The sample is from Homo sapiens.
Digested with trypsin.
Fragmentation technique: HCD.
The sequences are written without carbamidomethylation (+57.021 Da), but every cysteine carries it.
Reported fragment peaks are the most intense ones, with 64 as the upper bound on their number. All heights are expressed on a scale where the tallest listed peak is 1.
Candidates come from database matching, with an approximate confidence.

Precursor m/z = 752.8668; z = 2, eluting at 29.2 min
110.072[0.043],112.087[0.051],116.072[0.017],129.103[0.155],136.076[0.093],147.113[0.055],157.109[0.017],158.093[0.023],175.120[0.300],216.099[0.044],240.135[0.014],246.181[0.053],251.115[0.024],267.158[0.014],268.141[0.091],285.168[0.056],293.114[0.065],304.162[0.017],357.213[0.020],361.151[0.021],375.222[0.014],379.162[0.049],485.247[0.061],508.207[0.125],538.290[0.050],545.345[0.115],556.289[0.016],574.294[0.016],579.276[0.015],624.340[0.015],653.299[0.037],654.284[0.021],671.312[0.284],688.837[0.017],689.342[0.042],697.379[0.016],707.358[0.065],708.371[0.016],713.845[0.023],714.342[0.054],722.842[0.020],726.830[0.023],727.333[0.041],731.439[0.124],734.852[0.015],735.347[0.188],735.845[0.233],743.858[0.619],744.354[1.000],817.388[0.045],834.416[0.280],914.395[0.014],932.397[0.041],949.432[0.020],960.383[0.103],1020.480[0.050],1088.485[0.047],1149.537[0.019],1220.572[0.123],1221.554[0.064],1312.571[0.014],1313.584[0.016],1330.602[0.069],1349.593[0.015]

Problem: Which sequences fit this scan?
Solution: QRAEADCEKLER
Probability: 99%

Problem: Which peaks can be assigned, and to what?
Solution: y1 (175.12), y2 (304.16), y4 (545.35), y6 (834.42), y7 (949.43), y8 (1020.48), y9 (1149.54), y10 (1220.57), y11++ (688.84), b2 (285.17), b4 (485.25), b5 (556.29), b6 (671.31), b8 (960.38), b9 (1088.49), b11 (1330.60), y1-H2O (157.11), y1-NH3 (158.09), y6-NH3 (817.39), y7-NH3 (932.40), b2-H2O (267.16), b2-NH3 (268.14), b6-H2O (653.30), b6-NH3 (654.28), b11-NH3 (1313.58), precursor-H2O++ (743.86), precursor-NH3++ (744.35), immonium R-NH3 (112.09)

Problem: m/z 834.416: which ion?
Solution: For m/z 834.416, the assignment is y6: the last 6 residues (CEKLER), charge 1+.

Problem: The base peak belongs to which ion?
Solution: m/z 744.354 is labelled precursor-NH3++, which refers to the whole peptide after loss of ammonia.